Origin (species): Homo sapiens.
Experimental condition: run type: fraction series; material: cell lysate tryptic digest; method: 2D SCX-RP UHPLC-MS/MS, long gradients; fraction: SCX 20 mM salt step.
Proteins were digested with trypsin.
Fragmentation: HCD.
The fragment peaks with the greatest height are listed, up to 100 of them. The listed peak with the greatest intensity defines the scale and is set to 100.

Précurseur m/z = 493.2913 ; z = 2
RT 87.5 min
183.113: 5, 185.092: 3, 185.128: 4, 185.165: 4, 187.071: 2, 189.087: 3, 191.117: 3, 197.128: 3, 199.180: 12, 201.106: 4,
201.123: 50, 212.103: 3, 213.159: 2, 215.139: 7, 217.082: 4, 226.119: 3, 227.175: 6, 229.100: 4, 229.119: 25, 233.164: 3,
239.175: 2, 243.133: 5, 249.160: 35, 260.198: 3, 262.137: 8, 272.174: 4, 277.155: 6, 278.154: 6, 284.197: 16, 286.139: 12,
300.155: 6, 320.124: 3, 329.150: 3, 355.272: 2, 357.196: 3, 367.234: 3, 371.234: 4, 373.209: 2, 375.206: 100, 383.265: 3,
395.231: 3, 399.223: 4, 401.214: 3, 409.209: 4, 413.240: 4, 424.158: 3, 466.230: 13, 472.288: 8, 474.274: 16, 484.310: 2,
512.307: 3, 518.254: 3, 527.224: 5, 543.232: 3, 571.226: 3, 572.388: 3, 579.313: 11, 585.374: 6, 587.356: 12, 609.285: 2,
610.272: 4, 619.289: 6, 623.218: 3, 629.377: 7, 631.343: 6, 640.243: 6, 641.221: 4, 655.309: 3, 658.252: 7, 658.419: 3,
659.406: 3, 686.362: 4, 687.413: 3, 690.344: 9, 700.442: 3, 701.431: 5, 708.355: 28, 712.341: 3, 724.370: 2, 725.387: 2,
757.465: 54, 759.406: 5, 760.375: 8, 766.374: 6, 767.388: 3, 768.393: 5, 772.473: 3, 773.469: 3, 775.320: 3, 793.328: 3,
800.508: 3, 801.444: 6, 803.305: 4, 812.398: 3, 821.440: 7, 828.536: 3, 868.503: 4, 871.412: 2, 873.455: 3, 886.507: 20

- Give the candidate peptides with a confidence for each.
  * VQ(deam)GLLVPMK (99%)

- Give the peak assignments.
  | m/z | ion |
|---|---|
| 185.165 | int(LV-CO) |
| 187.071 | int(Q(deam)G) |
| 197.128 | int(VP) |
| 199.180 | int(LL-CO) |
| 201.106 | int(PM-CO) |
| 201.123 | a2 |
| 213.159 | int(LV) |
| 227.175 | int(LL) |
| 229.100 | int(PM) |
| 229.119 | b2 |
| 278.154 | y2 |
| 284.197 | int(GLL) |
| 286.139 | b3 |
| 300.155 | int(Q(deam)GL) |
| 357.196 | y3-H2O |
| 375.206 | y3 |
| 383.265 | int(GLLV) |
| 399.223 | b4 |
| 413.240 | int(Q(deam)GLL) |
| 474.274 | y4 |
| 484.310 | a5 |
| 512.307 | b5 |
| 587.356 | y5 |
| 700.442 | y6 |
| 757.465 | y7 |
| 886.507 | y8 |

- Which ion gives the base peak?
  That's y3 at m/z 375.206, in other words the last 3 residues (PMK), charge 1+.